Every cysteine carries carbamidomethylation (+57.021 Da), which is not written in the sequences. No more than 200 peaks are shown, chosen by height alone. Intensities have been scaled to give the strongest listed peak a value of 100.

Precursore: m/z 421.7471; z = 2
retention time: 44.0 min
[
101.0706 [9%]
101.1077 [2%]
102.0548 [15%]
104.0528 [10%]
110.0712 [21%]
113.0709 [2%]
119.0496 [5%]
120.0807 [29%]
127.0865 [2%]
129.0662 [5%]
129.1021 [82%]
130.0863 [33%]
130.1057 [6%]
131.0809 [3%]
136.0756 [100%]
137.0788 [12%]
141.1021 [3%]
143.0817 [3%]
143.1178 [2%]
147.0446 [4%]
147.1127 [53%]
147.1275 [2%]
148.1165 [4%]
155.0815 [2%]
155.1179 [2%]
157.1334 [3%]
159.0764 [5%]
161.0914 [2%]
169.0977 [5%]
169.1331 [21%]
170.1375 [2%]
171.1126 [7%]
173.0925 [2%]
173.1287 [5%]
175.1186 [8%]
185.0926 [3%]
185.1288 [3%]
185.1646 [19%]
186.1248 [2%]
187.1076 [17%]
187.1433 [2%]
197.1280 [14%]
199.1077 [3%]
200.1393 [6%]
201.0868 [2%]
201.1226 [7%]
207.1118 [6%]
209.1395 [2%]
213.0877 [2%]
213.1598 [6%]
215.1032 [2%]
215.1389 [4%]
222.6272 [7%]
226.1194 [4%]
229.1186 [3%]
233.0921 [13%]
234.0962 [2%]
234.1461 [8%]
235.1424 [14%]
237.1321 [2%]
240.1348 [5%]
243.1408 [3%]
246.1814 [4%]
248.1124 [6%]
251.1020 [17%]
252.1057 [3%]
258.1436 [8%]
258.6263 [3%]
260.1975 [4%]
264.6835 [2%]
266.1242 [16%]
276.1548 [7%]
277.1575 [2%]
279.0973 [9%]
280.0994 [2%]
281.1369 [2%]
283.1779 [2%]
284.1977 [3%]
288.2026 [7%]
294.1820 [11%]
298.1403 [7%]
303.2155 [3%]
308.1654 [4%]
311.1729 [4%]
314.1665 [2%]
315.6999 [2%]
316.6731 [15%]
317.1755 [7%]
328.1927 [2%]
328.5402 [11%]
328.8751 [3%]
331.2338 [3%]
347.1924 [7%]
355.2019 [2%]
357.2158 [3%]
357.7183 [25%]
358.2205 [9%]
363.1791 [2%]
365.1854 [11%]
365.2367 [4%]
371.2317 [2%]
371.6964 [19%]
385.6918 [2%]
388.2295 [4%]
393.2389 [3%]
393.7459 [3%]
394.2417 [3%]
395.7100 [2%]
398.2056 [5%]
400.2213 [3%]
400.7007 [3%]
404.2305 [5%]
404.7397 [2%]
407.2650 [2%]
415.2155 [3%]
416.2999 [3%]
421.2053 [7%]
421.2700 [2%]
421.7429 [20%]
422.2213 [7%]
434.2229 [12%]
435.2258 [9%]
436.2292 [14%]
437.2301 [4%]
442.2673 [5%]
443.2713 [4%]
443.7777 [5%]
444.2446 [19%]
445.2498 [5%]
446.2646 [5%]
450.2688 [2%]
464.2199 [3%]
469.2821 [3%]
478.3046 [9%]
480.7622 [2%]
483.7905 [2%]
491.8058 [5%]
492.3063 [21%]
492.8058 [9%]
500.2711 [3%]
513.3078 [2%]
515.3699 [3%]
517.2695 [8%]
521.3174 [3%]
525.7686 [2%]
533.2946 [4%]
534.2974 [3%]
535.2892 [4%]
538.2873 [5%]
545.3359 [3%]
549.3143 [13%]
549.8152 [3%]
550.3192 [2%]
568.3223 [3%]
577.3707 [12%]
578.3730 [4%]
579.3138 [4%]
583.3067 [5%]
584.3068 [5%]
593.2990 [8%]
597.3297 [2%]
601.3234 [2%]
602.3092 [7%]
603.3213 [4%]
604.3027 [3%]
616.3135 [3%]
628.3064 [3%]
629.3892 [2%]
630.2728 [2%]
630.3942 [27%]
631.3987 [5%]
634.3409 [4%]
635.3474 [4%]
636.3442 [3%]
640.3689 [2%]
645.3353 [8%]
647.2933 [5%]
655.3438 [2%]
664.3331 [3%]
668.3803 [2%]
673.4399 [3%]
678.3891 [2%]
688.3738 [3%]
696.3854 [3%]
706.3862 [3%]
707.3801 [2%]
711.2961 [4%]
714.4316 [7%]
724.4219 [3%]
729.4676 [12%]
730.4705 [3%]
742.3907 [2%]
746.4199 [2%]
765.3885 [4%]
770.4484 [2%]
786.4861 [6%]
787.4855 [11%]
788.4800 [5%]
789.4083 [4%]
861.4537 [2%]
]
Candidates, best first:
- GAHVALFK (99%)
Chemical formula: C40H63N11O9; Mass error: -1.6 ppm; Cleavages seen: 7 of 7; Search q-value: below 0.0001; Order taken from the database: none
Peak annotations: y1 147.11 | y2 294.18 | y3 407.27 | y4 478.30 | y5 577.37 | y6 714.43 | y6++ 357.72 | y7++ 393.24 | b2 129.07 | b3 266.12 | b5 436.23 | b6 549.31 | b7 696.39 | y1-H2O 129.10 | y1-NH3 130.09 | b3-H2O 248.11 | a2 101.07 | a6 521.32 | int(VAL) 284.20 | imm(K) 101.11 | imm(H) 110.07 | imm(F) 120.08 | y1-H2O 13C 130.11 | y1 13C 148.12 | y6++ 13C 358.22 | b5 13C 437.23 | b6 13C 550.32 | y5 13C 578.37
Probably mixed in: AKEIIATVSAEK/3 at m/z 420.58, with b2 200.14 | y2 276.15 | y3 347.19 | y4 434.22 | b4 442.27 | y5 533.29 | y6 634.34

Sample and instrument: Protease used: trypsin. MS instrument: Orbitrap Exploris 480 | fragmentation: HCD.